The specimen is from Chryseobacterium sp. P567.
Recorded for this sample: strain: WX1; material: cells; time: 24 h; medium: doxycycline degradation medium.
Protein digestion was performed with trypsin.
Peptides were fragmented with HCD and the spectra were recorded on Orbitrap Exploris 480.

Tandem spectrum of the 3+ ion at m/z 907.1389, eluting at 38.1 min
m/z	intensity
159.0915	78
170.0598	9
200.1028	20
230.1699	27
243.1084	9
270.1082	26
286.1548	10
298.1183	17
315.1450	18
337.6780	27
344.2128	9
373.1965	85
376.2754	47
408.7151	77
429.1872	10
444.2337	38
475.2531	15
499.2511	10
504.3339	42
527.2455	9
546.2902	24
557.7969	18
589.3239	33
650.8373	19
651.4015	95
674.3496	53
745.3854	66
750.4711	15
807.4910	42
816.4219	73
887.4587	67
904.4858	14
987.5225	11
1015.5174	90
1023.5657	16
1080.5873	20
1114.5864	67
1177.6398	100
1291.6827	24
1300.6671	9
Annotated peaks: y1 = 376.2754 | y2 = 504.3339 | y3 = 651.4015 | y4 = 750.4711 | y5 = 807.4910 | y7 = 1023.5657 | y8 = 1080.5873 | y9 = 1177.6398 | y9²⁺ = 589.3239 | y10 = 1291.6827 | b1 = 344.2128 | b2 = 475.2531 | b3 = 546.2902 | b4 = 674.3496 | b5 = 745.3854 | b6 = 816.4219 | b7 = 887.4587 | b8 = 1015.5174 | b9 = 1114.5864 | b10 = 1300.6671 | a8 = 987.5225 | int AQ = 200.1028 | int QN = 243.1084 | int PGD = 270.1082 | int VW = 286.1548 | int WQ = 315.1450 | int WQN = 429.1872 | int PGDTGV = 527.2455 | imm(W) = 159.0915 | cleaved tag = 230.1699
Top hit: (tmt)-NMAQAAAQVWQNPGDTGVFQK(tmt)
ID confidence: very high
Cleavages seen: 19 of 20 | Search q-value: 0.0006 | Precursor neutral mass: 2718.395 Da